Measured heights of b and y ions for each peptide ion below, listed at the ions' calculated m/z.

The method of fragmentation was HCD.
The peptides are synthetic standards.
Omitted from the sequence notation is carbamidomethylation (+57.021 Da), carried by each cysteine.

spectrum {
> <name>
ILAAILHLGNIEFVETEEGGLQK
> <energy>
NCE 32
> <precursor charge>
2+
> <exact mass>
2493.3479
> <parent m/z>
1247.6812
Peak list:
147.113 8 (y1)
227.175 20 (b2)
275.171 24 (y2)
298.213 40 (b3)
369.250 100 (b4)
388.255 15 (y3)
445.277 16 (y4)
482.334 69 (b5)
502.298 43 (y5)
595.418 25 (b6)
631.341 33 (y6)
732.477 77 (b7)
760.384 16 (y7)
845.561 53 (b8)
861.431 28 (y8)
902.582 11 (b9)
950.476 46 (y17++)
990.474 36 (y9)
1007.018 16 (y18++)
1016.625 20 (b10)
1063.560 11 (y19++)
1089.542 18 (y10)
1099.079 4 (y20++)
1129.709 23 (b11)
1134.597 9 (y21++)
1236.611 18 (y11)
1258.752 20 (b12)
1365.653 29 (y12)
1405.820 14 (b13)
1478.737 6 (y13)
1504.889 21 (b14)
1592.780 4 (y14)
1633.931 14 (b15)
1649.802 58 (y15)
1762.886 29 (y16)
1864.021 6 (b17)
1899.945 20 (y17)
}

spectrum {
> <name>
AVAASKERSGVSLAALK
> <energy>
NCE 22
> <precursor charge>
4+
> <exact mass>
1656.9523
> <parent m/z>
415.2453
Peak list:
147.113 7 (y1)
171.113 13 (b2)
201.639 3 (y4++)
242.150 3 (b3)
258.181 2 (y5++)
260.197 5 (y2)
313.187 1 (b4)
331.234 10 (y3)
402.271 24 (y4)
407.233 1 (b8++)
449.265 4 (y13+++)
472.944 6 (y14+++)
496.623 100 (y15+++)
528.793 4 (b11++)
529.646 19 (y16+++)
565.830 2 (y11++)
572.309 17 (b12++)
602.387 2 (y6)
628.852 4 (b13++)
629.878 1 (y12++)
673.394 4 (y13++)
708.912 1 (y14++)
}

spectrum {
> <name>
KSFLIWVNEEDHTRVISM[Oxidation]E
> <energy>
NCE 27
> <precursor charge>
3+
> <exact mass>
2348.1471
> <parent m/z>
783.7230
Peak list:
148.060 29 (y1)
216.134 29 (b2)
295.096 29 (y2)
363.203 12 (b3)
382.128 54 (y3)
476.287 29 (b4)
494.748 25 (y8++)
495.212 8 (y4)
552.261 12 (y9++)
589.371 46 (b5)
616.782 8 (y10++)
738.325 21 (y12++)
749.870 8 (b12++)
750.381 25 (y6)
775.450 25 (b6)
787.859 29 (y13++)
800.394 8 (b13++)
851.429 25 (y7)
874.519 12 (b7)
878.444 12 (b14++)
880.899 100 (y14++)
927.979 17 (b15++)
937.441 67 (y15++)
984.521 42 (b16++)
988.488 12 (y8)
993.983 29 (y16++)
1028.036 12 (b17++)
1067.517 38 (y17++)
1101.554 4 (b18++)
1103.515 12 (y9)
1111.033 71 (y18++)
}

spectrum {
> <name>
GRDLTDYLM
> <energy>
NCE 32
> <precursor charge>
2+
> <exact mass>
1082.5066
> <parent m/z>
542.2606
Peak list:
150.058 43 (y1)
214.130 1 (b2)
263.142 13 (y2)
329.157 3 (b3)
329.661 1 (b6++)
411.193 5 (b7++)
442.241 2 (b4)
543.289 4 (b5)
658.315 100 (b6)
821.379 97 (b7)
934.463 31 (b8)
}

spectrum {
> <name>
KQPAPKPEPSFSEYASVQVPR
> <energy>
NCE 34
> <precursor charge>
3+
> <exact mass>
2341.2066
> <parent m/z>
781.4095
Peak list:
175.119 56 (y1)
257.161 47 (b2)
272.172 47 (y2)
354.214 8 (b3)
371.240 17 (y3)
425.251 11 (b4)
499.299 44 (y4)
598.367 25 (y5)
685.399 94 (y6)
733.867 28 (y13++)
756.436 100 (y7)
846.915 28 (y15++)
876.494 11 (b8)
910.963 11 (y16++)
919.500 78 (y8)
922.465 61 (b17++)
959.489 36 (y17++)
995.007 8 (y18++)
1043.534 42 (y19++)
1048.542 28 (y9)
1135.574 47 (y10)
1282.643 11 (y11)
1369.675 11 (y12)
1466.727 22 (y13)
1692.823 6 (y15)
}

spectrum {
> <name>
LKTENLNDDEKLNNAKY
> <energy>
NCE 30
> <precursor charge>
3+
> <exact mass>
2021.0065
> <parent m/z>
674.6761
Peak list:
182.081 19 (y1)
242.186 58 (b2)
310.176 36 (y2)
343.234 7 (b3)
381.213 8 (y3)
425.743 7 (y7++)
472.277 2 (b4)
490.264 16 (y8++)
495.256 10 (y4)
547.777 7 (y9++)
586.320 7 (b5)
605.291 3 (y10++)
609.299 18 (y5)
650.823 5 (b11++)
662.312 9 (y11++)
699.404 9 (b6)
707.365 3 (b12++)
718.854 8 (y12++)
722.383 24 (y6)
764.386 7 (b13++)
775.876 20 (y13++)
813.446 6 (b7)
821.408 11 (b14++)
840.397 19 (y14++)
850.478 7 (y7)
856.926 20 (b15++)
890.921 100 (y15++)
920.974 6 (b16++)
928.473 5 (b8)
954.969 10 (y16++)
979.521 5 (y8)
1043.500 14 (b9)
1094.548 7 (y9)
1172.543 8 (b10)
1209.575 7 (y10)
1323.618 9 (y11)
}

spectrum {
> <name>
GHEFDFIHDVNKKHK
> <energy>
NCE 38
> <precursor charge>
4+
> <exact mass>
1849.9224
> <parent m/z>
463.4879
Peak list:
147.113 20 (y1)
195.088 100 (b2)
284.172 36 (y2)
324.130 39 (b3)
327.706 1 (y5++)
335.858 3 (y8+++)
377.240 2 (y6++)
412.267 10 (y3)
434.754 4 (y7++)
471.199 8 (b4)
503.283 24 (y8++)
540.362 3 (y4)
549.736 4 (b9++)
559.825 3 (y9++)
586.226 32 (b5)
633.359 2 (y10++)
654.405 3 (y5)
690.873 2 (y11++)
733.294 14 (b6)
753.473 4 (y6)
846.378 4 (b7)
868.500 8 (y7)
1005.559 2 (y8)
}

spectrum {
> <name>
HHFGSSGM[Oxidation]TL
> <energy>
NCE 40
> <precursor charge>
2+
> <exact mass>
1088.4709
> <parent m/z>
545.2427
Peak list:
132.102 23 (y1)
233.150 35 (y2)
275.125 100 (b2)
327.143 4 (b6++)
355.654 12 (b7++)
422.194 16 (b3)
429.172 6 (b8++)
479.215 6 (b4)
566.247 6 (b5)
710.300 59 (b7)
857.336 7 (b8)
}

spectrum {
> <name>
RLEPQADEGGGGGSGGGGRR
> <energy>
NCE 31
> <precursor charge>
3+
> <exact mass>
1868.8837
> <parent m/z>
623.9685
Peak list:
175.119 9 (y1)
223.135 1 (y4++)
251.646 2 (y5++)
270.192 3 (b2)
280.157 3 (y6++)
312.677 4 (b5++)
323.673 3 (y7++)
348.195 2 (b6++)
352.183 4 (y8++)
380.694 4 (y9++)
399.235 28 (b3)
409.205 4 (y10++)
437.716 5 (y11++)
466.226 38 (y12++)
470.230 2 (b8++)
498.741 2 (b9++)
502.284 1 (y5)
527.252 3 (b10++)
530.748 100 (y13++)
559.306 3 (y6)
588.261 3 (y14++)
646.338 2 (y7)
687.809 2 (y16++)
695.383 6 (b6)
703.359 1 (y8)
736.335 36 (y17++)
800.857 4 (y18++)
810.410 48 (b7)
817.402 1 (y10)
848.393 9 (b19++)
857.399 28 (y19++)
874.424 2 (y11)
931.445 3 (y12)
939.453 12 (b8)
996.474 3 (b9)
1053.496 3 (b10)
1110.517 2 (b11)
1224.560 2 (b13)
}

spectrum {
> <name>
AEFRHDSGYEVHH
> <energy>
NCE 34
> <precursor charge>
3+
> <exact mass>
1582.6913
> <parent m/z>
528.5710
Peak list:
156.077 100 (y1)
201.087 13 (b2)
293.136 11 (y2)
321.161 4 (b5++)
378.675 14 (b6++)
392.204 6 (y3)
422.191 8 (b7++)
450.702 10 (b8++)
504.257 6 (b4)
521.247 7 (y4)
532.233 6 (b9++)
540.728 1 (y9++)
596.755 17 (b10++)
618.779 1 (y10++)
641.315 4 (b5)
646.289 3 (b11++)
684.310 3 (y5)
692.313 9 (y11++)
714.818 2 (b12++)
741.331 5 (y6)
756.342 5 (b6)
756.834 3 (y12++)
828.363 4 (y7)
900.396 4 (b8)
943.390 1 (y8)
1063.459 2 (b9)
1192.502 10 (b10)
1291.570 7 (b11)
}

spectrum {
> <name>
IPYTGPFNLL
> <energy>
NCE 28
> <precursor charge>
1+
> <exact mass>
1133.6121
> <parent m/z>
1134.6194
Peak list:
211.144 10 (b2)
245.186 1 (y2)
359.229 5 (y3)
374.207 5 (b3)
475.255 11 (b4)
506.297 2 (y4)
532.277 16 (b5)
603.350 57 (y5)
629.329 4 (b6)
660.372 52 (y6)
761.419 47 (y7)
776.398 24 (b7)
890.441 82 (b8)
924.483 14 (y8)
1003.525 100 (b9)
1021.535 81 (y9)
}